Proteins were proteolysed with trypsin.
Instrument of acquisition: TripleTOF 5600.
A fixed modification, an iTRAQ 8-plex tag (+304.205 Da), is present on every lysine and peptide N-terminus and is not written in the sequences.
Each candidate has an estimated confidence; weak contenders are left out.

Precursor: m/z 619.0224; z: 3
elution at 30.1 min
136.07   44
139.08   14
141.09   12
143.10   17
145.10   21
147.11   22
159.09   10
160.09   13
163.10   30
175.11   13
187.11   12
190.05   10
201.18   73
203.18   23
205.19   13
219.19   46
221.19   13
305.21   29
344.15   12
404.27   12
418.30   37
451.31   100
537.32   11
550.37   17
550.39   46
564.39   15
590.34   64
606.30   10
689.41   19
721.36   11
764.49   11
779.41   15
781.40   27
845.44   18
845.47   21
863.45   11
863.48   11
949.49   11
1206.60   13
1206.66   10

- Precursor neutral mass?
  Neutral mass = 3 × (m/z − 1.00728) = 1854.045 Da.

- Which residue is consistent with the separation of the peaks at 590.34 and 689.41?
  The peaks are 99.07 apart, matching valine (V) with residue mass 99.07.

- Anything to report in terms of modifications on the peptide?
  Negative.

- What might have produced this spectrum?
  LGDVSSIDDVVK (prob. 99%)

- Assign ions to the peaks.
  451.31 [y1] | 550.39 [y2] | 764.49 [y4] | 418.30 [b1] | 590.34 [b3] | 689.41 [b4] | 863.48 [b6] | 1206.60 [b9] | 845.47 [b6-H2O] | 344.15 [internal-IDD] | 305.21 [cleaved tag]

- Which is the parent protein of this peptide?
  ADP-dependent glucose/glucosamine kinase (glkA, A0A097QU43), residues 374 to 385.

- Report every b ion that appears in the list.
  b1, b3, b4, b6 and b9.